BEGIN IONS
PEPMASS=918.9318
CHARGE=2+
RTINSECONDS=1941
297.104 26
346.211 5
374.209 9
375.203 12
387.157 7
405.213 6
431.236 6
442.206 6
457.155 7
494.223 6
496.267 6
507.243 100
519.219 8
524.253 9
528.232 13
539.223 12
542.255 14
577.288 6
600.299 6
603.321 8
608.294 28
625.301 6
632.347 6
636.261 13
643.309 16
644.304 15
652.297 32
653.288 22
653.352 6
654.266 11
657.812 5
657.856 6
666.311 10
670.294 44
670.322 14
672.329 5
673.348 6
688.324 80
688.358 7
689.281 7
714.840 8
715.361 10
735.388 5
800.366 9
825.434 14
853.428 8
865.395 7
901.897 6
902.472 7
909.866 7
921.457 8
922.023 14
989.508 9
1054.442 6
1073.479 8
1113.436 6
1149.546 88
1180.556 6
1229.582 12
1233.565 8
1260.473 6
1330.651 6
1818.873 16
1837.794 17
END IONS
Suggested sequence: TQSSNGLPSGGSGVTPIYD, probability 0.90
Mods: none | Backbone bonds with an ion: 5 of 18 | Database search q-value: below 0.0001 | Neutral mass: 1835.849 Da
Labelled peaks: 507.243 (y4) | 1149.546 (y12) | 688.324 (b7) | 608.294 (y5) | 297.104 (y2) | 670.322 (b7-H2O) | 1229.582 (b14) | 374.209 (internal-PIY) | 1073.479 (b12) | 387.157 (b4-NH3)

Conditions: The origin of the sample is Caulobacter vibrioides NA1000. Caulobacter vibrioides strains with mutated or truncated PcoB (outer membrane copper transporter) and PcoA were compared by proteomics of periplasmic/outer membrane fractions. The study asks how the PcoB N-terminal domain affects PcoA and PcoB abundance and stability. Experimental condition: strain: NA1000; medium: PYE. Protein cleavage by trypsin. Instrument of acquisition: timsTOF Pro.